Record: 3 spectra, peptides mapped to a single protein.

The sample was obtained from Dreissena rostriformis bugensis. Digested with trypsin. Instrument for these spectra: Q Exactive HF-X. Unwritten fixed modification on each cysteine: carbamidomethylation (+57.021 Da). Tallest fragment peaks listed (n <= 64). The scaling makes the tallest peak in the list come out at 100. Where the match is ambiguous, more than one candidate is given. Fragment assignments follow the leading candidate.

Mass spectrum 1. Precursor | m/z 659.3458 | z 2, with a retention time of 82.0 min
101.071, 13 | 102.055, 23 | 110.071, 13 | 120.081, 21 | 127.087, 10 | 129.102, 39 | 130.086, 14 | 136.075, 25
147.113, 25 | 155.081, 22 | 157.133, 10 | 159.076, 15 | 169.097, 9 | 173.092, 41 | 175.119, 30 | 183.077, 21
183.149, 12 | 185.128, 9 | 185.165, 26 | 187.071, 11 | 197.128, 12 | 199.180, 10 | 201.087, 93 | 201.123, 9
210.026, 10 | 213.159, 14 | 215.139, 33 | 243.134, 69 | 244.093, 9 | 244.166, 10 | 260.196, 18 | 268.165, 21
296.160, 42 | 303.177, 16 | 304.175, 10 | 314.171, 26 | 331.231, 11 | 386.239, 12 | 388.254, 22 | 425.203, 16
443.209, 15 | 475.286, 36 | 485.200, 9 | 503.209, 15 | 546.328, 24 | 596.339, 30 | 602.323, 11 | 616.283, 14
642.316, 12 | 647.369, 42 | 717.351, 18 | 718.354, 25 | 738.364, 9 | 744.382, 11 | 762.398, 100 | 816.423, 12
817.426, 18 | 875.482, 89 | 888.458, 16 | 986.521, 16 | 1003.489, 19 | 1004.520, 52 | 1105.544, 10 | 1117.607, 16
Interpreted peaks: 147.11 (y1+), 260.20 (y2+), 331.23 (y3+), 388.25 (y4+), 475.29 (y5+), 546.33 (y6+), 647.37 (y7+), 762.40 (y8+), 875.48 (y9+), 1004.52 (y10+), 1117.61 (y11+), 201.09 (b2+), 314.17 (b3+), 443.21 (b4+), 129.10 (y1-H2O+), 130.09 (y1-NH3+), 744.38 (y8-H2O+), 986.52 (y10-H2O+), 183.08 (b2-H2O+), 296.16 (b3-H2O+), 425.20 (b4-H2O+), 102.06 (a1+), 173.09 (a2+), 157.13 (internal AL-CO), 159.08 (internal AS), 185.13 (internal AL), 215.14 (internal LE-CO), 243.13 (internal LE)
Proposed peptide: EALEIDTASGALK
Confidence: 99%

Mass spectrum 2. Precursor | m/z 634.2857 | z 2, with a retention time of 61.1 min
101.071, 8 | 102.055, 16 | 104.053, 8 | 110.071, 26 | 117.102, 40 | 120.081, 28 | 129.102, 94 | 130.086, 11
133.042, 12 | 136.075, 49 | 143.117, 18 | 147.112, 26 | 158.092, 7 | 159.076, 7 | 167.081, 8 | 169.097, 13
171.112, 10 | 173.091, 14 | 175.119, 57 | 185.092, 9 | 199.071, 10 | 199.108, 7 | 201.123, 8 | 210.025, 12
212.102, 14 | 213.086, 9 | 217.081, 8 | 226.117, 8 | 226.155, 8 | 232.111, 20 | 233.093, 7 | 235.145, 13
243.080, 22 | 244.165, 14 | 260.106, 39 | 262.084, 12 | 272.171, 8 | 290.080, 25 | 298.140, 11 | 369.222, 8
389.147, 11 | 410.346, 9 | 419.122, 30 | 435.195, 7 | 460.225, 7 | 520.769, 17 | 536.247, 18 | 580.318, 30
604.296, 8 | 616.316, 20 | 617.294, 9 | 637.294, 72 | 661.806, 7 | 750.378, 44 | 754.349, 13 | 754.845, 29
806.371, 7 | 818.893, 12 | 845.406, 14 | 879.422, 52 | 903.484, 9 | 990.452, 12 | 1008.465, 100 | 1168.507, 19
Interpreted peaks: 175.12 (y1+), 435.20 (y3+), 536.25 (y4+), 637.29 (y5+), 750.38 (y6+), 879.42 (y7+), 1008.47 (y8+), 1168.51 (y9+), 260.11 (b2+), 389.15 (b3+), 158.09 (y1-NH3+), 990.45 (y8-H2O+), 232.11 (a2+), 419.12 (internal CEE), 102.06 (E immonium), 104.05 (M immonium), 133.04 (C(cam) immonium)
Proposed peptide: VCEEITTMER
Confidence: 99%

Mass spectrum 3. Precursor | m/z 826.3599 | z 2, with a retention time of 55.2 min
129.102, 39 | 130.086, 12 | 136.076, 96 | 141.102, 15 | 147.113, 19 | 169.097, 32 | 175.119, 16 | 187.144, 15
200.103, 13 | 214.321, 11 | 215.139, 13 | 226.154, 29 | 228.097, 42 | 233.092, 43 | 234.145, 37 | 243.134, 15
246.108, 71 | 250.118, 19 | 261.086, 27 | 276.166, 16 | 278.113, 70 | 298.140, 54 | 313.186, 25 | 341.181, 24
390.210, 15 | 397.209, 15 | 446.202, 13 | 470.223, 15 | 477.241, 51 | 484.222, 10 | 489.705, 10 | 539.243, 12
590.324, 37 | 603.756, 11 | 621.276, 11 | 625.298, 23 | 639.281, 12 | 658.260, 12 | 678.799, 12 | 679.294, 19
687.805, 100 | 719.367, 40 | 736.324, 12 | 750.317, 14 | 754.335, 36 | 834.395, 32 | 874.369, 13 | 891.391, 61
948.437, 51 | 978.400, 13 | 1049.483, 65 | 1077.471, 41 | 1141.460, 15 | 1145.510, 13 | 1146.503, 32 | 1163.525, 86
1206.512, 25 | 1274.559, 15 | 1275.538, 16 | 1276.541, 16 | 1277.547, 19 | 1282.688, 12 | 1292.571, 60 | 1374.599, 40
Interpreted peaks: 147.11 (y1+), 234.15 (y2+), 397.21 (y3+), 625.30 (y5+), 754.34 (y6+), 891.39 (y7+), 1077.47 (y8+), 539.24 (y8++), 1206.51 (y9+), 603.76 (y9++), 1277.55 (y10+), 639.28 (y10++), 1374.60 (y11+), 687.81 (y11++), 278.11 (b2+), 446.20 (b4+), 1141.46 (b9+), 129.10 (y1-H2O+), 130.09 (y1-NH3+), 736.32 (y6-H2O+), 874.37 (y7-NH3+), 678.80 (y11-H2O++), 679.29 (y11-NH3++), 261.09 (b2-NH3+), 250.12 (a2+), 141.10 (internal PA-CO), 169.10 (internal PA), 298.14 (internal PAE), 621.28 (internal PAEWH), 750.32 (internal PAEWHE), 136.08 (Y immonium)
Proposed peptide: YNPAEWHENNYSK
Confidence: 99%

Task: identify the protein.
Tektin (DPMN_025236, A0A9D4LQG0, Dreissena polymorpha).

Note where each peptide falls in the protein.
YNPAEWHENNYSK (55-67), EALEIDTASGALK (224-236), VCEEITTMER (329-338).

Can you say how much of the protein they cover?
Residues covered: 36; residues in the protein: 451; coverage: 8%.